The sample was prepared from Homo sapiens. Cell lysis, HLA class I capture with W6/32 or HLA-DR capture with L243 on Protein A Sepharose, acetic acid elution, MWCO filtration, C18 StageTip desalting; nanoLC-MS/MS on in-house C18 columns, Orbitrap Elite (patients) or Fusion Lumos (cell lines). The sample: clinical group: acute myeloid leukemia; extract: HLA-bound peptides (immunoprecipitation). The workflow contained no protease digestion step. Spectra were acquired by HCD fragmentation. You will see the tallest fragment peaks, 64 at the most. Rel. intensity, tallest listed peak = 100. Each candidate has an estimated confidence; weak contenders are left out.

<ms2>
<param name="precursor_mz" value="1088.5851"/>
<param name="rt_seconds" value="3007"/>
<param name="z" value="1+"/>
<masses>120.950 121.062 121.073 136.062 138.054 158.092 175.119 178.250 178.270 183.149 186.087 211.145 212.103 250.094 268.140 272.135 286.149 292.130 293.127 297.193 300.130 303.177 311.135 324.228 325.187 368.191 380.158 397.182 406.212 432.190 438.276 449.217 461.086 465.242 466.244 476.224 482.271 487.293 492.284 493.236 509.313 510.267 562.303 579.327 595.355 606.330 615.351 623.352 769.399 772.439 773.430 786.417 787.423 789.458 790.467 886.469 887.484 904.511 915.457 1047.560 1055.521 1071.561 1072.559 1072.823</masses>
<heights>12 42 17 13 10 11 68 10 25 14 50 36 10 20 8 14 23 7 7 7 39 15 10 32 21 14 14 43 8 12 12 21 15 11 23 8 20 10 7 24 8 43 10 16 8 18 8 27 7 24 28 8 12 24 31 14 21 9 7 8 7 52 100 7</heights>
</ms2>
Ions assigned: y1 (175.119); y2 (303.177); y3 (466.244); y4 (579.327); y6 (789.458); b2 (186.087); b3 (300.130); b4 (397.182); b5 (510.267); b6 (623.352); b7 (786.417); y4-NH3 (562.303); y6-NH3 (772.439); y7-NH3 (886.469); b4-NH3 (380.158); b5-NH3 (493.236); b6-NH3 (606.330); b7-NH3 (769.399); a2 (158.092); a3 (272.135); a5 (482.271); a6 (595.355); precursor-NH3 (1071.561); int. PL-CO (183.149); int. PL (211.145); int. NP (212.103); int. YQ (292.130); int. PLI (324.228); int. NPL (325.187); int. PLIY (487.293); int. PLIYQ (615.351)
Rank 1: NANPLIYQR - confident, 99%
Formula: C48H77N15O14 | Calculated monoisotopic mass: 1087.5774 Da | Precursor mass error: +0.4 ppm | Matched intensity: 56% | Bonds covered: 7 of 8 | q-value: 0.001 | Source protein: Cytosolic iron-sulfur assembly component 2B (CIAO2B, Q9Y3D0) | Protein's organism: Homo sapiens | Order not fixed by the main ion series: N1-A2